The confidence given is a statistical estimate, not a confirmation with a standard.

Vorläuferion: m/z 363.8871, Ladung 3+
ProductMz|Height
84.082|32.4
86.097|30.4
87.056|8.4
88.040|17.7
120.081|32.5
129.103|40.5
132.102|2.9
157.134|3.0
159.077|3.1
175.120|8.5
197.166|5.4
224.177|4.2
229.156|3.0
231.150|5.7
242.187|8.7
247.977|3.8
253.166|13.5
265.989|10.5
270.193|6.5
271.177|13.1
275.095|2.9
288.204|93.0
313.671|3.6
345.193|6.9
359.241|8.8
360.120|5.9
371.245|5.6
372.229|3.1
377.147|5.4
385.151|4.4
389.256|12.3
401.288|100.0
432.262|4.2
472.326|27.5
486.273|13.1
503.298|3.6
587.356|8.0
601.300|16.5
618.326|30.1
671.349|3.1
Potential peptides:
1. KLFNDAIRL: 0.99
PTMs: none
Elemental formula: C50H84N14O13
Monoisotopic mass: 1088.6342 Da
Share of listed intensity explained: 78%
Bonds covered: 7 of 8
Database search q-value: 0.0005
Residues the ladder does not order: K1-L2
Explained peaks: 84.08 immonium K-NH3, 86.10 immonium L/I, 87.06 immonium N, 88.04 immonium D, 120.08 immonium F, 132.10 y1, 224.18 b2-H2O, 242.19 b2, 270.19 y2-H2O, 271.18 y2-NH3, 288.20 y2, 371.25 b3-H2O, 372.23 b3-NH3, 377.15 int. FND, 389.26 b3, 401.29 y3, 472.33 y4, 486.27 b4-NH3, 503.30 b4, 587.36 y5, 601.30 b5-NH3, 618.33 b5, 671.35 b6-H2O

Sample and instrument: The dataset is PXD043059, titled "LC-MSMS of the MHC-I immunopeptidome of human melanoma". The biological material was derived from Homo sapiens. Enzyme field: none; sample not digested. The instrument was orbitrap.